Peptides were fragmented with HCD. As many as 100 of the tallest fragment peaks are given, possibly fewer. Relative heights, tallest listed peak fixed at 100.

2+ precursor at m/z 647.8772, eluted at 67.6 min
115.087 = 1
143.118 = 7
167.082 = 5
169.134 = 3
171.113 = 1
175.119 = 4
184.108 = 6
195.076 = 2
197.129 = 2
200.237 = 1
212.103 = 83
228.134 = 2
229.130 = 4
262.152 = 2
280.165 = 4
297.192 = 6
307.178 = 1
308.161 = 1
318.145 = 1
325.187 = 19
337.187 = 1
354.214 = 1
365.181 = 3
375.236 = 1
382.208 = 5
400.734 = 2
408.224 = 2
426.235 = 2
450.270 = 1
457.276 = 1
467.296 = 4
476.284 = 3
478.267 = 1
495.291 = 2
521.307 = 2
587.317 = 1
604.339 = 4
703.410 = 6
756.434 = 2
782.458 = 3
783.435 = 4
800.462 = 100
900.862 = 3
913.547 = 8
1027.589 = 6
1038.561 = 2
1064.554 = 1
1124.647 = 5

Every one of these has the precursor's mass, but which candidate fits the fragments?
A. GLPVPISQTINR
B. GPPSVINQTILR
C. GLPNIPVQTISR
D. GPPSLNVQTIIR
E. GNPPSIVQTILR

C fits best. For the b and y ions, the match counts are 4 for A, 1 for B, 15 for C, 1 for D and 1 for E.

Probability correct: 99%
Peaks accounted for:
- y7, 800.462
- internal-PN, 212.103
- internal-LPN, 325.187
- y8, 913.547
- a2, 143.118
- internal-PN-CO, 184.108
- y9, 1027.589
- y6, 703.410
- b4, 382.208
- y10, 1124.647
- y5, 604.339
- a5, 467.296
- y1, 175.119
- y7-NH3, 783.435
- y7-H2O, 782.458
- y4, 476.284
- b4-NH3, 365.181
- internal-PV-CO, 169.134
- internal-PVQT, 426.235
- internal-PNIPV, 521.307
- y7++, 400.734
- y2, 262.152
- b5, 495.291
- internal-PV, 197.129
- internal-NI, 228.134
- y3, 375.236
- b2, 171.113
- y8++, 457.276
- y5-NH3, 587.317
- b5-NH3, 478.267
- a4, 354.214